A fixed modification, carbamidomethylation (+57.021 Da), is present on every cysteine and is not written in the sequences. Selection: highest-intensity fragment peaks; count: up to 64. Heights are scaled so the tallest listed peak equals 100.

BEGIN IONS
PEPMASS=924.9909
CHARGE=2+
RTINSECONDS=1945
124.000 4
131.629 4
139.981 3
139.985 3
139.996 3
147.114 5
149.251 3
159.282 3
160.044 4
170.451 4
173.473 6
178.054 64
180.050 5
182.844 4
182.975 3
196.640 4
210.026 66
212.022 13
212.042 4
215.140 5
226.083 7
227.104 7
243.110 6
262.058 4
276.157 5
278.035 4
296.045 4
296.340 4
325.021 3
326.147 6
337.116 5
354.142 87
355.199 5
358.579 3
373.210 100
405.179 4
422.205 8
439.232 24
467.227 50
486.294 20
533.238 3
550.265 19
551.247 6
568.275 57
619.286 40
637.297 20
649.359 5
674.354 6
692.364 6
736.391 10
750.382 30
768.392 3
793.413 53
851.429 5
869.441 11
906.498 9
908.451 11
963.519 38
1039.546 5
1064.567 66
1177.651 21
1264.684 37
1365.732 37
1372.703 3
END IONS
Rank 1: QNQITSITGIGSYLPEK
Conf.: confident, 99%
Other contenders: n/a
Mods: none; Molecular formula: C81H133N21O28; Backbone bonds with an ion: 14 of 16; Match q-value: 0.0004; Organism: Kuenenia stuttgartiensis; Order not fixed by the main ion series: Q1-N2, Q3-I4
Ions assigned: y1 (147.114), int. IT (215.140), b2-NH3 (226.083), int. PE (227.104), b2 (243.110), y2 (276.157), b3-NH3 (354.142), y3-H2O (355.199), y3 (373.210), b4-NH3 (467.227), y4 (486.294), b5-NH3 (568.275), y5 (649.359), y6 (736.391), b7-NH3 (768.392), y7 (793.413), b8-NH3 (869.441), y8 (906.498), y9 (963.519), b10-NH3 (1039.546), y10 (1064.567), y11 (1177.651), y12 (1264.684), y13 (1365.732)

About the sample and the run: Sample: Candidatus Kuenenia stuttgartensis. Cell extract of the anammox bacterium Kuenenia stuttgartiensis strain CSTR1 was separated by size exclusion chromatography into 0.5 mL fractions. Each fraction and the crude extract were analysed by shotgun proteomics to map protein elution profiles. Recorded for this sample: run type: fraction series; strain: CSTR1; material: cell extract; extract: size exclusion fraction F18 (0.5 mL); fraction: F18. Protease for the digest: trypsin. Fragmentation was carried out by HCD, with Orbitrap Fusion as the instrument.